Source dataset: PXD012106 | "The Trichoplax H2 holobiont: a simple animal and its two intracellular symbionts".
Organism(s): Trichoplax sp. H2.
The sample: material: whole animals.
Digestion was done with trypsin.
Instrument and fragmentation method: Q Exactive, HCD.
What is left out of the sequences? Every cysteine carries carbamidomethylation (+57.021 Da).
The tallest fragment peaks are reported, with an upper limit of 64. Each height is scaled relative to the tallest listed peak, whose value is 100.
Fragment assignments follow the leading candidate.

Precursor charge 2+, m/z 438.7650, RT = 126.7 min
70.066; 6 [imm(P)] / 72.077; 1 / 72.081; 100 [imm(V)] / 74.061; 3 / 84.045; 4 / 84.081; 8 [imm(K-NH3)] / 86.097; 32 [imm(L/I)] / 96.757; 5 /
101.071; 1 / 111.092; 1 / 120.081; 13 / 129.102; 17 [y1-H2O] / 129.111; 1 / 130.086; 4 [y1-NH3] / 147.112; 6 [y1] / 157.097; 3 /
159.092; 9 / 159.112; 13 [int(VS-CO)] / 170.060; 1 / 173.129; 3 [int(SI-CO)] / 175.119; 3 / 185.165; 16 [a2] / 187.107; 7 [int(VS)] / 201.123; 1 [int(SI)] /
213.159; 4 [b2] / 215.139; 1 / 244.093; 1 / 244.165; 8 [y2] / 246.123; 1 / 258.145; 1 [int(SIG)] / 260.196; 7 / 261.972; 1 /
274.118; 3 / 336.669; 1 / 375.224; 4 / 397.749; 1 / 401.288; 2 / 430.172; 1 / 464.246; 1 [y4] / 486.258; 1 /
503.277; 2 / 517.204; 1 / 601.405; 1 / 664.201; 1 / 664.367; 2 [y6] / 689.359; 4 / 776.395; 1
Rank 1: LVSIGYPK, probability 90%
Chemical formula: C42H69N9O11 | Monoisotopic mass: 875.5117 Da | Precursor mass error: +4.3 ppm | Intensity explained: 74% | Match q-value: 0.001 | Protein match: Cytosolic purine 5'-nucleotidase (TRIADDRAFT_64353, B3SB65) | Residues: 82-89 | Order taken from the database: L1-V2, S3-I4, G5-Y6